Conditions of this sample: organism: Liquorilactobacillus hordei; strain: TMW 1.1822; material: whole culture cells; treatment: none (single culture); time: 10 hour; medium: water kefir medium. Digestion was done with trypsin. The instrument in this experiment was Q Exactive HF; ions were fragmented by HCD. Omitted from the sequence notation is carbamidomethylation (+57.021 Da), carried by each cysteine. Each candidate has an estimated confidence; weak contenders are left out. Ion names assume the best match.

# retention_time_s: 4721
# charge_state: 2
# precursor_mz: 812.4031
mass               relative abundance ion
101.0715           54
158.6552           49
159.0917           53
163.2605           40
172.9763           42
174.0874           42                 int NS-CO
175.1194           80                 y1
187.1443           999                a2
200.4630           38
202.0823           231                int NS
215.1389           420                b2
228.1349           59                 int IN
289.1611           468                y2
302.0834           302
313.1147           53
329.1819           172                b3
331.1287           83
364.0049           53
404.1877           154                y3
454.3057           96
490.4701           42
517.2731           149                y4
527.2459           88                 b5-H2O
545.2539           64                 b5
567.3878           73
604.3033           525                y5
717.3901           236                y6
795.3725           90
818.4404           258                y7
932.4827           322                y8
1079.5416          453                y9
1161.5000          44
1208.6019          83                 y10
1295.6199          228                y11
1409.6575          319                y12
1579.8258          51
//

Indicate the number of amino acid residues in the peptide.
Number of residues: 14.

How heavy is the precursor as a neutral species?
A neutral mass of 1622.792 Da follows from (m/z − 1.00728) × 2.

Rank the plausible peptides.
- TINSEFNTLSLDNR (near certain, 99%)

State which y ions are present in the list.
y1, y2, y3, y4, y5, y6, y7, y8, y9, y10, y11 and y12.

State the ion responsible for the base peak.
m/z: 187.1443 | Ion: a2 | Description: the first 2 residues (TI), charge 1+, minus CO

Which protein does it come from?
N-acetylmuramoyl-L-alanine amidase (BSQ49_06585, A0A3Q8C9Q1, Liquorilactobacillus hordei), residues 215 to 228.